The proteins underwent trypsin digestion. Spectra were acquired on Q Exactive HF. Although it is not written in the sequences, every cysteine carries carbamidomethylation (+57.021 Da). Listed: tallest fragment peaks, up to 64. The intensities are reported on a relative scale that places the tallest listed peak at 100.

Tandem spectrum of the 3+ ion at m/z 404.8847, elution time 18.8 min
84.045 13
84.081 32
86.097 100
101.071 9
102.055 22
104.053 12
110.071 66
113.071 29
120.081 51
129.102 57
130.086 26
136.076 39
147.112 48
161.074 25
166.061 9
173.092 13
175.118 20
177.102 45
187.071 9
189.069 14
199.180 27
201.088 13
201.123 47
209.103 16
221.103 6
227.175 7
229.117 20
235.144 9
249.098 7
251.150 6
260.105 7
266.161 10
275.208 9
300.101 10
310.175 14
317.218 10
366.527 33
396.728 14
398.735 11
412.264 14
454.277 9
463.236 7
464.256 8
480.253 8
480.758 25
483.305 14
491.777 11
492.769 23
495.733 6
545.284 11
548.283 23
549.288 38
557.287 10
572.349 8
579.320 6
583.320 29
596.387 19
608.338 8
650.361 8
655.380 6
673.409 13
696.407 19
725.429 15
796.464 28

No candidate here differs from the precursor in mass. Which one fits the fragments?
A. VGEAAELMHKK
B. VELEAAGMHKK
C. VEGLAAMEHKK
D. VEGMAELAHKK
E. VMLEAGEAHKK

D.

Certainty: near certain, 99%
Labelled peaks: 147.112 (y1); 275.208 (y2); 412.264 (y3); 483.305 (y4); 596.387 (y5); 725.429 (y6); 796.464 (y7); 398.735 (y7^2); 464.256 (y8^2); 492.769 (y9^2); 557.287 (y10^2); 229.117 (b2); 129.102 (y1-H2O); 130.086 (y1-NH3); 548.283 (y10-H2O^2); 201.123 (a2); 260.105 (internal GMA); 84.045 (E-H2O immonium); 84.081 (K-NH3 immonium); 86.097 (L/I immonium); 102.055 (E immonium); 104.053 (M immonium); 110.071 (H immonium)